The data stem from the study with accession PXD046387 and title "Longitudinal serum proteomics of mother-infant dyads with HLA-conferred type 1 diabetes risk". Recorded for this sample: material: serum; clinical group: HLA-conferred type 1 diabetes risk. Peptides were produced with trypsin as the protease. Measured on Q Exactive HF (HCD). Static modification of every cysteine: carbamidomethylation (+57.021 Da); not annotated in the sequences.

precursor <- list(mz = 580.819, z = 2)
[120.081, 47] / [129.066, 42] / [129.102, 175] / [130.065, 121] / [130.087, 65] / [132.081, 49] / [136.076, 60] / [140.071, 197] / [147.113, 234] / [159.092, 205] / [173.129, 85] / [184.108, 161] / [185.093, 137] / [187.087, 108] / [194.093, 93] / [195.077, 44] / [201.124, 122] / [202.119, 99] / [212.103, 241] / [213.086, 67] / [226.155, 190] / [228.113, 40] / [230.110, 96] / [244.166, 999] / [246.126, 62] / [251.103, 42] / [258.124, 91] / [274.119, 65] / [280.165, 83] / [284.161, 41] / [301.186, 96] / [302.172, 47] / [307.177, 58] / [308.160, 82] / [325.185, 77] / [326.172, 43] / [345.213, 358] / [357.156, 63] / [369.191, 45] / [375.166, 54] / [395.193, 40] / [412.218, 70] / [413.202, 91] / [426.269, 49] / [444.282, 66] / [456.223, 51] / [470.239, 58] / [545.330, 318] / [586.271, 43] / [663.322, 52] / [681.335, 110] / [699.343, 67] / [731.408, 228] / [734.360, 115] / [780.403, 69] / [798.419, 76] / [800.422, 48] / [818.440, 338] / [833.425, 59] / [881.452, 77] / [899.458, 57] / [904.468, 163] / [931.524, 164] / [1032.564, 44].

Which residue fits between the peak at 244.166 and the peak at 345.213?
Measured gap 101.047 versus residue mass 101.048: a match to threonine (T).

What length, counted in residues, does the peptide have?
The peptide has 10 residues.

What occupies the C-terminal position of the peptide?
The residue is lysine (K).

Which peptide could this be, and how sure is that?
QTLSWTVTPK
Confidence: confident

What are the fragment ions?
y1-H2O+ at 129.102, y1-NH3+ at 130.087, y1+ at 147.113, imm(W) at 159.092, int LS-CO at 173.129, int LS at 201.124, a2+ at 202.119, b2-H2O+ at 212.103, b2-NH3+ at 213.086, y2-H2O+ at 226.155, y2+ at 244.166, int SW-CO at 246.126, int SW at 274.119, int TLS-H2O at 284.161, int TLS at 302.172, b3-H2O+ at 325.185, b3-NH3+ at 326.172, y3+ at 345.213, int SWT-H2O at 357.156, int SWT at 375.166, b4-H2O+ at 412.218, b4-NH3+ at 413.202, y4-H2O+ at 426.269, y4+ at 444.282, y5+ at 545.330, b6-H2O+ at 699.343, y6+ at 731.408, b7-H2O+ at 798.419, y7-H2O+ at 800.422, y7+ at 818.440, b8-H2O+ at 899.458, y8+ at 931.524, y9+ at 1032.564

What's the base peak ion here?
m/z 244.166 is assigned as y2+, that is, the last 2 residues (PK), charge 1+.

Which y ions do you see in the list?
y1, y2, y3, y4, y5, y6, y7, y8 and y9.

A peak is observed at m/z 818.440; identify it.
m/z 818.440 corresponds to y7+, i.e. the last 7 residues (SWTVTPK), charge 1+.

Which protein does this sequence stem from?
Pregnancy zone protein (PZP, P20742), residues 860 to 869.